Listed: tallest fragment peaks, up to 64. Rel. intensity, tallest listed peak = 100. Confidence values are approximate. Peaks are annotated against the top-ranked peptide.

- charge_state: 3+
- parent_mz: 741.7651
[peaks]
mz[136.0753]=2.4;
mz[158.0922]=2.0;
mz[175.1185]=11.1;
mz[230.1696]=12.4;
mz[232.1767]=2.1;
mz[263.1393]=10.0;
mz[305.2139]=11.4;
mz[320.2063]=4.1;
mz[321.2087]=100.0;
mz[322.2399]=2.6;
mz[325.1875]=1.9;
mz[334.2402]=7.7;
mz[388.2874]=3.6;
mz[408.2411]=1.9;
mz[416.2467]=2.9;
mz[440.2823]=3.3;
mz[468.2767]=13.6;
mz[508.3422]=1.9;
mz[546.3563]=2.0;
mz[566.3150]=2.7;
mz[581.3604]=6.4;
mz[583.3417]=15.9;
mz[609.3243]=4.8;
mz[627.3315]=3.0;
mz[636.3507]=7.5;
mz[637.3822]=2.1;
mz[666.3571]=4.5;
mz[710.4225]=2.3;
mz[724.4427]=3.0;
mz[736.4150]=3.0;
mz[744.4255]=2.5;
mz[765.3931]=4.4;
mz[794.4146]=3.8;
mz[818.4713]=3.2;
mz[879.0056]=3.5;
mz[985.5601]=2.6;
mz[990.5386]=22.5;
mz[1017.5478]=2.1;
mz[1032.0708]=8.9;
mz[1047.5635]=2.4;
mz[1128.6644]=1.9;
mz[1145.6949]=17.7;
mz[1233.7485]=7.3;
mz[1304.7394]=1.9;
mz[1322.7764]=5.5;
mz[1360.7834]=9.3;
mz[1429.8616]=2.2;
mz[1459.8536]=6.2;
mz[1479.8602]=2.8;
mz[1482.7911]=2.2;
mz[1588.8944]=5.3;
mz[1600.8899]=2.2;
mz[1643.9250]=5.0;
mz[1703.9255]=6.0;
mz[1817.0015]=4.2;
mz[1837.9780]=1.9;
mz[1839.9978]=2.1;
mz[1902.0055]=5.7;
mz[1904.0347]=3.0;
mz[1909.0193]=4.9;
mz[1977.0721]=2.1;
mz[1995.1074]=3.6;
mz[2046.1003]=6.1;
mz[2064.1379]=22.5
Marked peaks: 136.0753 imm(Y), 158.0922 y1-NH3, 175.1185 y1, 305.2139 whole tag, 325.1875 int(PVQ), 440.2823 a1, 468.2767 b1, 581.3604 b2, 666.3571 y6, 744.4255 b3, 794.4146 y7, 990.5386 y9, 1233.7485 b5, 1429.8616 b7, 1479.8602 y11
Peptide candidates:
  [TMTpro]-YIYGK[TMTpro]PVQGVAYTR	0.99
Modifications: a TMTpro tag on the N-terminus and a TMTpro tag on K5
Theoretical neutral mass: 2222.2709 Da
Explained intensity: 22%
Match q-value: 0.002

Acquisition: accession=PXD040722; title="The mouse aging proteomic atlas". The sample was prepared from Mus musculus. Sample details: strain: C57BL/6J; genotype: wild type; mixed in run: ages 6, 15, 24 and 30 months. Cleavage enzyme: trypsin. The peptides were measured on Orbitrap Fusion Lumos.